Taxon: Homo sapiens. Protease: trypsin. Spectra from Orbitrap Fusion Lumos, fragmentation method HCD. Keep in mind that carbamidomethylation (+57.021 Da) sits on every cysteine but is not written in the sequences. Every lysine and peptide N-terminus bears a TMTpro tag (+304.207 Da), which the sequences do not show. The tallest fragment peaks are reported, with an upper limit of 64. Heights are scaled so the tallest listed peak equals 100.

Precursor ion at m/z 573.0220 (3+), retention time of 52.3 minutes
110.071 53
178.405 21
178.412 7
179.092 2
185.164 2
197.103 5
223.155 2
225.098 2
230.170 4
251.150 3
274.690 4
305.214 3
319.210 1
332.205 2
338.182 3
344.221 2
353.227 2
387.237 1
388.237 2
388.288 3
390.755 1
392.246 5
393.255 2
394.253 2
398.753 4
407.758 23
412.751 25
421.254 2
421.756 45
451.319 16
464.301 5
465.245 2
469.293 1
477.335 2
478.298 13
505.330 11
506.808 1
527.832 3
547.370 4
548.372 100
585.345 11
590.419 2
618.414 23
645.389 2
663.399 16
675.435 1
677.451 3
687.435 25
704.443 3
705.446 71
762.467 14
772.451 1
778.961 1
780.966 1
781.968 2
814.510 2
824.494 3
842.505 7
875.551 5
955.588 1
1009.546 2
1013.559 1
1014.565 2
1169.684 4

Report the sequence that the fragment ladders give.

Precursor (3+) at m/z 573.0220: neutral mass 1716.044 Da.

In the y series, reading runs from the C-terminus and begins at water plus a proton (19.018):
y1 451.319: +432.301 = K(+304.21)
y2 548.372: +97.053 = P
y3 663.399: +115.027 = D
y4 762.467: +99.068 = V
Interval from the last y ion to the full peptide (MH+): 954.58 = an unresolved gap

b series | from N-terminus | start H+ (1.007):
b1 392.246: +391.239 = S with the terminal +304.21
b3 955.588: +563.342 = a gap that may be K(+304.21) + M (this step gives no order)
b5 1169.684: +214.096 = a gap that may be D + V (this step gives no order)
Mass difference, last b ion to MH+ minus H2O: 529.36 = a gap that may be K(+304.21) + P (this step gives no order)

Sequence with mass gaps: S{563.342}VDPK.

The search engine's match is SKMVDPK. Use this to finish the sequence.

Gap 563.342 -> K[TMTpro]M (563.343)
Calculated mass 1716.043 Da; observed 1716.044 Da.

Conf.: 0.99
Fragment matches: {"548.372": "y2", "451.319": "y1", "663.399": "y3", "762.467": "y4", "478.298": "b3++", "585.345": "b5++", "392.246": "b1", "1169.684": "b5", "274.690": "y2++", "305.214": "whole tag", "527.832": "b4++", "645.389": "y3-H2O", "332.205": "y3++", "955.588": "b3", "469.293": "b3-H2O++"}